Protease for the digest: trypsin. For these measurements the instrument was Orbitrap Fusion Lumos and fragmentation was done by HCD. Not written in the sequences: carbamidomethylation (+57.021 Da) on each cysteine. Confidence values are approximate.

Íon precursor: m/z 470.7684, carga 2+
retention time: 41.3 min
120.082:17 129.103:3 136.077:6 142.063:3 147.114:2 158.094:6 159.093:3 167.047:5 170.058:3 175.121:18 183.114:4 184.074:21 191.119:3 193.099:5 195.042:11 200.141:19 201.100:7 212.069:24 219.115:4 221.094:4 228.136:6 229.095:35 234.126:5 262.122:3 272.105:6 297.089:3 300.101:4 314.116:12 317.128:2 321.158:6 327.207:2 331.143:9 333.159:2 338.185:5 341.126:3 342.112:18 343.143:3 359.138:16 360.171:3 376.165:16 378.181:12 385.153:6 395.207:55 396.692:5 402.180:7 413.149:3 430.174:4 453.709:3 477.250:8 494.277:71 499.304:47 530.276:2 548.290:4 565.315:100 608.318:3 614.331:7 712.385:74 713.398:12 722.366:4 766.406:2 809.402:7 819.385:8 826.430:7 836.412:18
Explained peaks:
y_1	175.12
y_4	499.30
y_5	614.33
y_6	713.40
b_2	228.14
b_3	327.21
y_1-NH3	158.09
a_2	200.14
First choice: NLVDPQVR, highly likely, 95%
Formula: C40H69N13O13
Monoisotopic mass: 939.5138 Da
Error: +9.0 ppm
Explained intensity: 15%
Bond coverage: 4 of 7
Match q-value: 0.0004
Precursor neutral mass: 939.522 Da
Likely co-fragmented peptide: NNFAVGYR, 2+, precursor 470.74. Ions: b_2 229.10, y_2 338.19, b_3 376.17, y_3 395.21, y_4 494.28, y_5 565.32, y_6 712.39, y_7 826.43